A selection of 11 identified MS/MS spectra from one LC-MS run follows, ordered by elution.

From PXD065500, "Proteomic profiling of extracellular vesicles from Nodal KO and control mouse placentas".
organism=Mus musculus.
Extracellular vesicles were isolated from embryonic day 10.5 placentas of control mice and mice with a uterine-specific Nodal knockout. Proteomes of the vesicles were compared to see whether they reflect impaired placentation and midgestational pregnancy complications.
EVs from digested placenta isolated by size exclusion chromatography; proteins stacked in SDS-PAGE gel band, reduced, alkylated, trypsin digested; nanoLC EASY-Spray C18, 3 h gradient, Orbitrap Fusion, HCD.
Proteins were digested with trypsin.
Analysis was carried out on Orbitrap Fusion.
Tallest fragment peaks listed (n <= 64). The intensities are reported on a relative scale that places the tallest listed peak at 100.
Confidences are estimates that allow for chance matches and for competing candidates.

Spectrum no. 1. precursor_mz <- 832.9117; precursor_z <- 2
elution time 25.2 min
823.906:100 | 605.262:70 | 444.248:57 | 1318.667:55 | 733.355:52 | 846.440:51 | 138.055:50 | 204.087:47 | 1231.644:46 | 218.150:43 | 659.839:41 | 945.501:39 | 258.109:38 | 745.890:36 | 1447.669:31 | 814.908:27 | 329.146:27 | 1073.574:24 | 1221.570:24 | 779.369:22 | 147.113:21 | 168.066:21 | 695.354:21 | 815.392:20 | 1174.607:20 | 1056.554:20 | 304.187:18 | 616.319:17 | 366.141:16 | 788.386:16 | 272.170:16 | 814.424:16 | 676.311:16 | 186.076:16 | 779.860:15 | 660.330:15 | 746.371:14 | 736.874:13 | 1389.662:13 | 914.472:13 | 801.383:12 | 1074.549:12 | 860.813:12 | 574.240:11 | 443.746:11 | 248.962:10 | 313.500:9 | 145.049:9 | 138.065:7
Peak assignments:
147.113 → y1
218.150 → y2
444.248 → y4
605.262 → y5
733.355 → y6
846.440 → y7
945.501 → y8
1073.574 → y9
1174.607 → y10
1231.644 → y11
616.319 → y11++
1389.662 → y13
695.354 → y13++
745.890 → y14++
1221.570 → b12
1318.667 → b13
659.839 → b13++
1447.669 → b14
1056.554 → y9-NH3
736.874 → y14-H2O++
258.109 → b3-H2O
329.146 → b4-H2O
574.240 → b7-H2O
801.383 → b9-H2O
914.472 → b10-H2O
823.906 → precursor-H2O++
660.330 → b13++ M+1
Candidate: SSTASGTQVLKC[+58.0055]PEAK (prob. 90%)
Observed mass: 1663.809 Da

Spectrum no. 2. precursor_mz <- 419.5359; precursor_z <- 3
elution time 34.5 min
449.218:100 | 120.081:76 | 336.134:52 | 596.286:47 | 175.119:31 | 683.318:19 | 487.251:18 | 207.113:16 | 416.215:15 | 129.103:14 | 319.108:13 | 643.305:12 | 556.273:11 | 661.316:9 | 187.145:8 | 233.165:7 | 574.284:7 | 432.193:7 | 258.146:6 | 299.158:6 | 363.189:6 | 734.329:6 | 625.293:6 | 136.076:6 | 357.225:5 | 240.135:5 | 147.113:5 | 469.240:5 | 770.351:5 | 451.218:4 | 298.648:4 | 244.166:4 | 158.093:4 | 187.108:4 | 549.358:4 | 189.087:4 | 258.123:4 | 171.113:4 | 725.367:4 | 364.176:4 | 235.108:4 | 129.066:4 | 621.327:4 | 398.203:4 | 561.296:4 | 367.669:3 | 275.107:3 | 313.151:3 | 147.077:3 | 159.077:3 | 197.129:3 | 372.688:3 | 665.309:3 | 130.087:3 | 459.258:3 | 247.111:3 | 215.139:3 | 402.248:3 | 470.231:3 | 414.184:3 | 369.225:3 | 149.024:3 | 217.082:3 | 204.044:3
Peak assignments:
175.119 → y1
336.134 → y2
449.218 → y3
596.286 → y4
298.648 → y4++
683.318 → y5
770.351 → y6
258.146 → b2
416.215 → b4
487.251 → b5
574.284 → b6
661.316 → b7
158.093 → y1-NH3
319.108 → y2-NH3
432.193 → y3-NH3
665.309 → y5-H2O
240.135 → b2-H2O
398.203 → b4-H2O
469.240 → b5-H2O
556.273 → b6-H2O
643.305 → b7-H2O
459.258 → a5
129.066 → GA internal
159.077 → TG internal
207.113 → SF-CO internal
235.108 → SF internal
247.111 → LC[+58.0055]-CO internal
275.107 → LC[+58.0055] internal
120.081 → imm. F
Candidate: KETGASSFLC[+58.0055]R (prob. 90%)
Observed mass: 1255.586 Da

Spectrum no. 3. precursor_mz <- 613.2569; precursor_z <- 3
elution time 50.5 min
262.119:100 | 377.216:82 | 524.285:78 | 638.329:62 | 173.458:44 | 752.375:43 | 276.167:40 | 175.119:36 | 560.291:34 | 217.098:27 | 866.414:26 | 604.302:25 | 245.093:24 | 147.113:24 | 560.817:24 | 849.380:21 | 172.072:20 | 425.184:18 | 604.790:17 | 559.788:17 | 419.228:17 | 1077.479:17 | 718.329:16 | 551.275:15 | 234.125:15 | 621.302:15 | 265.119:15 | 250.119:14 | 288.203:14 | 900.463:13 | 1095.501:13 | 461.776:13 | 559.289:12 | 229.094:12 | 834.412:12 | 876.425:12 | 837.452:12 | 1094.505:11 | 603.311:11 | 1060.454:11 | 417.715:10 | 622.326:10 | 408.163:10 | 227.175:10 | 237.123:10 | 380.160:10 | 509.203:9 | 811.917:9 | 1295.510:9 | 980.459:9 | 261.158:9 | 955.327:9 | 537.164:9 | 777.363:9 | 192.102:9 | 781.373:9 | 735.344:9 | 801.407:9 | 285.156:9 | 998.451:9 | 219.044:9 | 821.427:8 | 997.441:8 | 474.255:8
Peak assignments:
175.119 → y1
276.167 → y2
377.216 → y3
524.285 → y4
638.329 → y5
752.375 → y6
866.414 → y7
980.459 → y8
1094.505 → y10
262.119 → b2
425.184 → b3
621.302 → y5-NH3
735.344 → y6-NH3
849.380 → y7-NH3
1077.479 → y10-NH3
1295.510 → y12-NH3
245.093 → b2-NH3
509.203 → b4-NH3
955.327 → b9-NH3
234.125 → a2
172.072 → GN internal
219.044 → GC[+58.0055] internal
229.094 → NN internal
237.123 → YT-CO internal
265.119 → YT internal
1095.501 → y10 M+1
Candidate: FNYTGC[+58.0055]GGNNNNFTTR (prob. 90%)
Observed mass: 1836.749 Da

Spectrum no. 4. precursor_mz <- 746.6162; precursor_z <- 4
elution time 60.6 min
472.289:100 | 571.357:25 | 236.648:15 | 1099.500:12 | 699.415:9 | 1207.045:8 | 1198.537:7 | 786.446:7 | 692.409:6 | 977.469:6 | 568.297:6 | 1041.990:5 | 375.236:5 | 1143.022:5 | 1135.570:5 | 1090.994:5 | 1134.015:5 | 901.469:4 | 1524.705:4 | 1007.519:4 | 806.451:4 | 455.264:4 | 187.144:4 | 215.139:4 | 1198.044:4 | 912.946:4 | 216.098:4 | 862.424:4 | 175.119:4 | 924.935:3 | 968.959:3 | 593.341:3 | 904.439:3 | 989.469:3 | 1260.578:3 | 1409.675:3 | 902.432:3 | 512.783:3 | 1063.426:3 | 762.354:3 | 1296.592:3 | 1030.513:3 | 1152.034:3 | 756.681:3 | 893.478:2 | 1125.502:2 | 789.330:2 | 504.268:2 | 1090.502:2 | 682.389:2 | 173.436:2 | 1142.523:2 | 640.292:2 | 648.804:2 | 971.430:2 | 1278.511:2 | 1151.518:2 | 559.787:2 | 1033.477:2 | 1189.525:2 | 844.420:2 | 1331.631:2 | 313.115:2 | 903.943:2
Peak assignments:
175.119 → y1
375.236 → y3
472.289 → y4
236.648 → y4++
571.357 → y5
699.415 → y6
786.446 → y7
901.469 → y8
1030.513 → y9
1331.631 → y12
844.420 → y15++
924.935 → y16++
215.139 → b2
593.341 → b5
692.409 → b6
806.451 → b7
893.478 → b8
1007.519 → b9
504.268 → b9++
1135.570 → b10
568.297 → b10++
1296.592 → b11
648.804 → b11++
1409.675 → b12
1524.705 → b13
862.424 → b15++
912.946 → b16++
977.469 → b17++
1041.990 → b18++
1099.500 → b19++
1143.022 → b20++
762.354 → b20+++
1207.045 → b21++
455.264 → y4-NH3
682.389 → y6-NH3
1142.523 → y10-NH3
559.787 → b10-NH3++
640.292 → b11-NH3++
903.943 → b16-H2O++
904.439 → b16-NH3++
968.959 → b17-NH3++
1033.477 → b18-NH3++
1090.502 → b19-H2O++
1090.994 → b19-NH3++
1134.015 → b20-H2O++
1198.044 → b21-H2O++
1198.537 → b21-NH3++
187.144 → a2
216.098 → SQ internal
Candidate: LTLQHVNSNQC[+58.0055]LDKATEEDSQVPSIR (prob. 90%)
Observed mass: 2982.436 Da

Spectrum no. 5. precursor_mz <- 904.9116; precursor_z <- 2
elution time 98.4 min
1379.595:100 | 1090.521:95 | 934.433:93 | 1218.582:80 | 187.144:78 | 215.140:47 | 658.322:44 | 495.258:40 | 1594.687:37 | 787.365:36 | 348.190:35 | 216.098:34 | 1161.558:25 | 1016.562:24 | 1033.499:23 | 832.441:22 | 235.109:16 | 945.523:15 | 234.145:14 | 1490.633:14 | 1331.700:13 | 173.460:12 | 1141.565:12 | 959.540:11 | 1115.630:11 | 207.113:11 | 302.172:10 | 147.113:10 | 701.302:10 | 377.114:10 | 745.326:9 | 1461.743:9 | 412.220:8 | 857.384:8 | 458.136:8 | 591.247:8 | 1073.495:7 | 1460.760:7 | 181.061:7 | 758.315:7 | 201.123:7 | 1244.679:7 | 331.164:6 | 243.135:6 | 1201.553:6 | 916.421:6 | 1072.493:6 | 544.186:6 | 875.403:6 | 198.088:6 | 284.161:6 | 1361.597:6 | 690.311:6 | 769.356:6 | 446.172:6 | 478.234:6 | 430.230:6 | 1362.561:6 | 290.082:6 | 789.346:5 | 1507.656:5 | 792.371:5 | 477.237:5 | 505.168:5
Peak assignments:
147.113 → y1
234.145 → y2
348.190 → y3
495.258 → y4
658.322 → y5
787.365 → y6
934.433 → y7
1033.499 → y8
1090.521 → y9
1161.558 → y10
1218.582 → y11
1379.595 → y12
1507.656 → y13
1594.687 → y14
215.140 → b2
302.172 → b3
430.230 → b4
591.247 → b5
875.403 → b9
331.164 → y3-NH3
478.234 → y4-NH3
769.356 → y6-H2O
916.421 → y7-H2O
1073.495 → y9-NH3
1201.553 → y11-NH3
1361.597 → y12-H2O
1362.561 → y12-NH3
1490.633 → y13-NH3
745.326 → y13-H2O++
284.161 → b3-H2O
412.220 → b4-H2O
758.315 → b8-H2O
857.384 → b9-H2O
187.144 → a2
198.088 → SQ-H2O internal
201.123 → LS internal
216.098 → SQ internal
290.082 → QC[+58.0055] internal
377.114 → SQC[+58.0055] internal
Candidate: TLSQC[+58.0055]GAGVFEYFNSK (prob. 90%)
Observed mass: 1807.809 Da

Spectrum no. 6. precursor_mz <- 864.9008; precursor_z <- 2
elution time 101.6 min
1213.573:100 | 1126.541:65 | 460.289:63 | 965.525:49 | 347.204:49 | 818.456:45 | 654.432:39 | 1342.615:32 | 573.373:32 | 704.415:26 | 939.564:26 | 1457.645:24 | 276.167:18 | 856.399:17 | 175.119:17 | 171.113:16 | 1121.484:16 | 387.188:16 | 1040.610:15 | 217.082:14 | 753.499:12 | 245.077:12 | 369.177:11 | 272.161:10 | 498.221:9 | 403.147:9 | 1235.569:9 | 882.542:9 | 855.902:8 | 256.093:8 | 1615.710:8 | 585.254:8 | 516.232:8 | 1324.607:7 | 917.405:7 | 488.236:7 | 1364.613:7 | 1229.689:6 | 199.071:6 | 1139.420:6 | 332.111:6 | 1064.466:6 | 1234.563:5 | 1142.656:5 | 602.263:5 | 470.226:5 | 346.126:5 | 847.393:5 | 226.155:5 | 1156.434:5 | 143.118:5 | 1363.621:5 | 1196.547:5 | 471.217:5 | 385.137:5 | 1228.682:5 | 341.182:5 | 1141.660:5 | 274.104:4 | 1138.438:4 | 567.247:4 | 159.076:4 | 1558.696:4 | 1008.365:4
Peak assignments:
175.119 → y1
276.167 → y2
347.204 → y3
460.289 → y4
573.373 → y5
704.415 → y6
818.456 → y7
965.525 → y8
1126.541 → y9
1213.573 → y10
1342.615 → y11
1457.645 → y12
1558.696 → y13
1615.710 → y14
171.113 → b2
272.161 → b3
387.188 → b4
516.232 → b5
1156.434 → b10
1196.547 → y10-NH3
1324.607 → y11-H2O
369.177 → b4-H2O
498.221 → b5-H2O
585.254 → b6-H2O
1008.365 → b9-NH3
143.118 → a2
488.236 → a5
855.902 → precursor-H2O++
159.076 → GT internal
199.071 → TD-H2O internal
217.082 → TD internal
245.077 → DE internal
256.093 → GTD-H2O internal
274.104 → GTD internal
332.111 → DES internal
346.126 → TDE internal
403.147 → GTDE internal
Candidate: LGTDESC[+58.0055]FNMILATR (prob. 90%)
Observed mass: 1727.787 Da
Probable second peptide in the scan: TFSHELSDFGLESTTGEVPVVAIR (3+, m/z 864.44): b5 602.263, y6 654.432, y7 753.499, y8 882.542, b8 917.405, y9 939.564, y10 1040.610, b9 1064.466, b10 1121.484, y11 1141.660, y12 1228.682, b11 1234.563, b12 1363.621

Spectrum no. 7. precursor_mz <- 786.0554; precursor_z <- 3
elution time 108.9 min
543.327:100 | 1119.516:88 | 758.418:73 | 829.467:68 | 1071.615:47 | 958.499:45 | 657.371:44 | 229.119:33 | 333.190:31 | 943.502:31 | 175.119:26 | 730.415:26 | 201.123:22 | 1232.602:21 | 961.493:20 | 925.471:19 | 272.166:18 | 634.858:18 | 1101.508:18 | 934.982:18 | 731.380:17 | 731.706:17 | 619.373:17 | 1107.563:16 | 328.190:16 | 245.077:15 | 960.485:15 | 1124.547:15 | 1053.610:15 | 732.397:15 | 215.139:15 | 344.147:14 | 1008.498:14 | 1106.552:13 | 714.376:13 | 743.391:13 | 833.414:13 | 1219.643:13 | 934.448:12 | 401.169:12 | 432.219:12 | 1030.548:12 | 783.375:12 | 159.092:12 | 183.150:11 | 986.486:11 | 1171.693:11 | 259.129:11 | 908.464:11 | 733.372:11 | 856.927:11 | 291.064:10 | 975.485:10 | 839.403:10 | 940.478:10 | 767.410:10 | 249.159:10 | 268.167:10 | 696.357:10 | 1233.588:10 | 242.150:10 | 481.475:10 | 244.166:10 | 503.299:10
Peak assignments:
175.119 → y1
333.190 → y3
543.327 → y5
272.166 → y5++
657.371 → y6
758.418 → y7
958.499 → y9
1119.516 → y10
1232.602 → y11
268.167 → b3
732.397 → b7
1106.552 → b11-H2O
1219.643 → b12-H2O
201.123 → SL internal
215.139 → IT internal
242.150 → LAG internal
291.064 → C[+58.0055]E internal
1107.563 → b11-H2O M+1
1233.588 → y11 M+1
Candidate: GPITYSLAGTYIC[+58.0055]EATNPIGTR (prob. 90%)
Observed mass: 2355.144 Da

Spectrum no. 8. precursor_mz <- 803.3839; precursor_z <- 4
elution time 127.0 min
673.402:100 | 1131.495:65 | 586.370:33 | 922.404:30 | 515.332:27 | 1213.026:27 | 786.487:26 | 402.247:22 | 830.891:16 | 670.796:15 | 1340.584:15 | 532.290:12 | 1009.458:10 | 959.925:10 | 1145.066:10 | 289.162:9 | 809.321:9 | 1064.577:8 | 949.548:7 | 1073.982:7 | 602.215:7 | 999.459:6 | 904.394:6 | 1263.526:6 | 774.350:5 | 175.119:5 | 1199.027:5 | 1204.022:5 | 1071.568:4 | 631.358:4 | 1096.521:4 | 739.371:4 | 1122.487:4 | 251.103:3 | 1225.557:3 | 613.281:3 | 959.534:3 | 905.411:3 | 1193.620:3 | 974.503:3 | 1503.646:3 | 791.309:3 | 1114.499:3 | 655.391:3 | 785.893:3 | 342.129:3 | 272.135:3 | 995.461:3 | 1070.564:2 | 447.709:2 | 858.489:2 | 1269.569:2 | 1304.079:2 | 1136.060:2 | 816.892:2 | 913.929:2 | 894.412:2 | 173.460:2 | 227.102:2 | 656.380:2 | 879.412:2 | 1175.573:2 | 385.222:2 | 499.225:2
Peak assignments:
175.119 → y1
289.162 → y2
402.247 → y3
515.332 → y4
586.370 → y5
673.402 → y6
786.487 → y7
949.548 → y8
1064.577 → y9
1193.620 → y10
974.503 → y16++
1145.066 → y19++
809.321 → b7
922.404 → b8
1263.526 → b11
774.350 → b13++
830.891 → b14++
879.412 → b15++
959.925 → b16++
1009.458 → b17++
1073.982 → b18++
1131.495 → b19++
1213.026 → b20++
1269.569 → b21++
272.135 → y2-NH3
385.222 → y3-NH3
655.391 → y6-H2O
656.380 → y6-NH3
1136.060 → y19-H2O++
791.309 → b7-H2O
904.394 → b8-H2O
1122.487 → b19-H2O++
1204.022 → b20-H2O++
1304.079 → b22-H2O++
894.412 → a8
227.102 → PE internal
342.129 → PED internal
602.215 → PC[+58.0055]VED internal
739.371 → PEDQRL internal
905.411 → b8-H2O M+1
Candidate: VGTKC[+58.0055]C[+58.0055]TLPEDQRLPC[+58.0055]VEDYLSAILNR (prob. 90%)
Observed mass: 3209.506 Da

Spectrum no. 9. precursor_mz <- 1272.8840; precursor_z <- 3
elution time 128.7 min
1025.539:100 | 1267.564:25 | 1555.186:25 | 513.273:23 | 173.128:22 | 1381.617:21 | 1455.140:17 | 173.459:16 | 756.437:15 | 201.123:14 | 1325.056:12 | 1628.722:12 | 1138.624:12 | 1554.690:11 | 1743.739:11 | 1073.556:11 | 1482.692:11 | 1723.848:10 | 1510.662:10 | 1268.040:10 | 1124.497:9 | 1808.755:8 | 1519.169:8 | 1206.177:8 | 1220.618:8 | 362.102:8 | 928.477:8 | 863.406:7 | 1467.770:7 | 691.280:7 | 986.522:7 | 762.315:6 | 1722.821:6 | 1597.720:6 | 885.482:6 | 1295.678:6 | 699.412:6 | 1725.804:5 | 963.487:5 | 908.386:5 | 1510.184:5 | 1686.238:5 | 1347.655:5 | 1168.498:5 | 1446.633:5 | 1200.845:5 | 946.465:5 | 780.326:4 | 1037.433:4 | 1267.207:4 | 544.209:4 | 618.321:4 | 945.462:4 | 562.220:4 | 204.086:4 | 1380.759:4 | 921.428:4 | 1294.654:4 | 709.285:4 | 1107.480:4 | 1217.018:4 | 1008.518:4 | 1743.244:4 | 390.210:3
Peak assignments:
699.412 → y6
756.437 → y7
885.482 → y8
986.522 → y9
1073.556 → y10
1220.618 → y11
1381.617 → y12
1482.692 → y13
1597.720 → y14
1725.804 → y15
863.406 → y15++
1217.018 → y21++
1267.564 → y22++
1325.056 → y23++
1455.140 → y25++
1519.169 → y26++
1554.690 → y27++
1743.244 → y30++
1808.755 → y31++
1206.177 → y31+++
201.123 → b2
562.220 → b5
709.285 → b6
780.326 → b7
908.386 → b8
1446.633 → y25-NH3++
1510.184 → y26-H2O++
1510.662 → y26-NH3++
544.209 → b5-H2O
691.280 → b6-H2O
762.315 → b7-H2O
1037.433 → b9-H2O
173.128 → a2
1267.207 → precursor-NH3+++
362.102 → MDD internal
1555.186 → y27++ M+1
1743.739 → y30++ M+1
Candidate: TVMDDFAQFLDTC[+58.0055]C[+58.0055]KAADKDTC[+58.0055]FSTEGPNLVTR (prob. 90%)
Observed mass: 3815.630 Da

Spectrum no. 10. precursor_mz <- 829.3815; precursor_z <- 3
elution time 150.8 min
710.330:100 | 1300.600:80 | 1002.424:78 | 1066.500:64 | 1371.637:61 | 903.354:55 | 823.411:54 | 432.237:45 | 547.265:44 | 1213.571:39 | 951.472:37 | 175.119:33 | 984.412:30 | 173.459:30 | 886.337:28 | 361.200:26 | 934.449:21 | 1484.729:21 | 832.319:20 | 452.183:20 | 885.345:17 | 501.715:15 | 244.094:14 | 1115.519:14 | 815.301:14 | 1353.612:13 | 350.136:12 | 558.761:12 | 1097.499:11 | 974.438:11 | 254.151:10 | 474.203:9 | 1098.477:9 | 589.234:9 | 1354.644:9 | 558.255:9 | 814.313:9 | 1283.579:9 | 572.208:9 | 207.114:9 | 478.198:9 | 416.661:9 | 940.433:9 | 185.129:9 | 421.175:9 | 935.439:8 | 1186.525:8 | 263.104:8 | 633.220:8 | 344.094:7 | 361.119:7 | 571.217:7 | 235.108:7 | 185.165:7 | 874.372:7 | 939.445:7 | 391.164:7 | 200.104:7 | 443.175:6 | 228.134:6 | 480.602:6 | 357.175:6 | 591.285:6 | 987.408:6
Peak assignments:
175.119 → y1
361.200 → y2
432.237 → y3
547.265 → y4
710.330 → y5
823.411 → y6
951.472 → y7
1066.500 → y8
1213.571 → y9
1300.600 → y10
1371.637 → y11
1484.729 → y12
200.104 → b2
361.119 → b3
474.203 → b4
589.234 → b5
832.319 → b7
903.354 → b8
1002.424 → b9
934.449 → y7-NH3
1283.579 → y10-NH3
344.094 → b3-NH3
571.217 → b5-H2O
572.208 → b5-NH3
814.313 → b7-H2O
885.345 → b8-H2O
984.412 → b9-H2O
1097.499 → b10-H2O
1098.477 → b10-NH3
974.438 → a9
185.129 → IA internal
207.114 → SF-CO internal
235.108 → SF internal
244.094 → DQ internal
263.104 → FD internal
350.136 → SFD internal
357.175 → LDQ internal
391.164 → FDQ internal
421.175 → ASFD internal
478.198 → SFDQ internal
935.439 → y7-NH3 M+1
Candidate: QAC[+58.0055]LDQDAVIASFDQLYDAWR (prob. 90%)
Observed mass: 2485.123 Da

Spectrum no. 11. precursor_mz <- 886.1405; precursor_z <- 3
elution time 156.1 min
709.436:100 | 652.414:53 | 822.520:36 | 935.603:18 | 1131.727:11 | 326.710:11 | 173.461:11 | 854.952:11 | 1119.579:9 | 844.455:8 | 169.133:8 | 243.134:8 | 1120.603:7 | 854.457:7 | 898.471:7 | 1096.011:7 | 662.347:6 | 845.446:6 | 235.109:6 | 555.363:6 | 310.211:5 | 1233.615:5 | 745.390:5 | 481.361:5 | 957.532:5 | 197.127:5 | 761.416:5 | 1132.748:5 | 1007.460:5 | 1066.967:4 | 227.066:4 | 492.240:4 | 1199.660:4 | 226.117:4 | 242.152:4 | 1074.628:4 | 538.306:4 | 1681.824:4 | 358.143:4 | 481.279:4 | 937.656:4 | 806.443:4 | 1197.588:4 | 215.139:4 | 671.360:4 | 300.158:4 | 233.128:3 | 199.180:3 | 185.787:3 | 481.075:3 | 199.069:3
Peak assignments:
555.363 → y5
652.414 → y6
326.710 → y6++
709.436 → y7
822.520 → y8
935.603 → y9
1131.727 → y11
1681.824 → y15
235.109 → b2
492.240 → b5
662.347 → b7
761.416 → b8
1074.628 → b11
844.455 → b9-H2O
957.532 → b10-H2O
169.133 → PV-CO internal
197.127 → PV internal
215.139 → TI internal
310.211 → PVL internal
358.143 → C[+58.0055]PV internal
845.446 → b9-H2O M+1
1132.748 → y11 M+1
Candidate: FSSAVGLVTIVEC[+58.0055]C[+58.0055]PVLLGPPLLGR (prob. 90%)
Observed mass: 2655.400 Da